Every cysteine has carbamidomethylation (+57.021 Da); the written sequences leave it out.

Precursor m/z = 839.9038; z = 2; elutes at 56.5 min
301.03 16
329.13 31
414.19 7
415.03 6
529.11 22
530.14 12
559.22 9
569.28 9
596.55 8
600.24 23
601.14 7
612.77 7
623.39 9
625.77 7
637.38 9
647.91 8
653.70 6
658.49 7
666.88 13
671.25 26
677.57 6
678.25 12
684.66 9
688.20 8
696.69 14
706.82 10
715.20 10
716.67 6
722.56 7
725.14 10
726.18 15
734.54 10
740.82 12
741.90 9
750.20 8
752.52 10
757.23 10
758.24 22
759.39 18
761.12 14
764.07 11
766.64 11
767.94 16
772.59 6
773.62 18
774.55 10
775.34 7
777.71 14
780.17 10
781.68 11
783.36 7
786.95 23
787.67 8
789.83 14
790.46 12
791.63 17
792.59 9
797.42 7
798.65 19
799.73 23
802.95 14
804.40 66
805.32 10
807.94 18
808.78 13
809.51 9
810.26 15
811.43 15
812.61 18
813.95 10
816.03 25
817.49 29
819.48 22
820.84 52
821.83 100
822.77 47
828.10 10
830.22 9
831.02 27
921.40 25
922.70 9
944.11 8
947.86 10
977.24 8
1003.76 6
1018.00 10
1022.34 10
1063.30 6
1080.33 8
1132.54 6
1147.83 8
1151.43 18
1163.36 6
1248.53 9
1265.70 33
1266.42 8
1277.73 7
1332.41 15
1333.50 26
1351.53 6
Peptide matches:
* NDAIDQTSYAATVGPR, probability 0.99
Modifications: none
Backbone bonds with an ion: 8 of 15
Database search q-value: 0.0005
Observed mass: 1677.793 Da
Identified fragments:
329.13  y3+
600.24  y6+
671.25  y7+
921.40  y9+
1022.34  y10+
1265.70  y12+
301.03  b3+
414.19  b4+
529.11  b5+
758.24  b7+
1248.53  y12-NH3+
1333.50  b13-NH3+
831.02  precursor-H2O++
601.14  y6+ M+1

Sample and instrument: Sampled organism(s): Pieris rapae rapae. Peptides were produced with trypsin as the protease. Setup: Orbitrap Fusion Lumos, CID. Fragment m/z values are accurate only to about 0.5.